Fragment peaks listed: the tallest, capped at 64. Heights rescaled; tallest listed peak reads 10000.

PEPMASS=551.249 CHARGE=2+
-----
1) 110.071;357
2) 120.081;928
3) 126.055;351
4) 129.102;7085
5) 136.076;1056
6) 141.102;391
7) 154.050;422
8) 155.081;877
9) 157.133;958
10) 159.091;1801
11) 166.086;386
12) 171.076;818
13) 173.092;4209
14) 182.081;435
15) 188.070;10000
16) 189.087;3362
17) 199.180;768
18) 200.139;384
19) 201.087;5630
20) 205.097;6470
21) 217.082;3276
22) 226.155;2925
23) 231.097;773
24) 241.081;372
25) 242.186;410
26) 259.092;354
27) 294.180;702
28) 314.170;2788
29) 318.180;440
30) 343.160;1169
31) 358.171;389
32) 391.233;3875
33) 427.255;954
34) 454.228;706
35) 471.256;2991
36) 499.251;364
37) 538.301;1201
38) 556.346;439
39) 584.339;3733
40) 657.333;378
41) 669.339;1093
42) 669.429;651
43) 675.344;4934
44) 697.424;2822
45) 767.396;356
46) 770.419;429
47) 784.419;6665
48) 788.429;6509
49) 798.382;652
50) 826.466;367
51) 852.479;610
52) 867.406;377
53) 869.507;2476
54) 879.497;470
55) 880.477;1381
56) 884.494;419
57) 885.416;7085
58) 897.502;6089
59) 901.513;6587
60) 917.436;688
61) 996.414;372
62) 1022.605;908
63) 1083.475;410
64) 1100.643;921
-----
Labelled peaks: 166.086 = y(1) +F; 294.180 = y(2) +K; 391.233 = y(3) +P; 538.301 = y(4) +F; 669.339 = y(5) +M; 798.382 = y(6) +E; 885.416 = y(7) +S; 217.082 = b(2) +SE; 867.406 = y(7)-H2O; 189.087 = a(2); 120.081 = immonium F
Candidate: SESEMFPKF (0.99)
Mods: none
Molecular formula: C50H72N10O16S
Matched intensity: 18%
Bond coverage: 7 of 8
Species: Homo sapiens
Neutral mass: 1100.483 Da
Order not shown by the fragments: S1-E2

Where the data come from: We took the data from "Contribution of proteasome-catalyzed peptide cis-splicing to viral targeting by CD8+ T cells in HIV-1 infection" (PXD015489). The sample comes from Homo sapiens. The peptides were not produced by a protease digestion step. Acquisition was done on Orbitrap Fusion Lumos.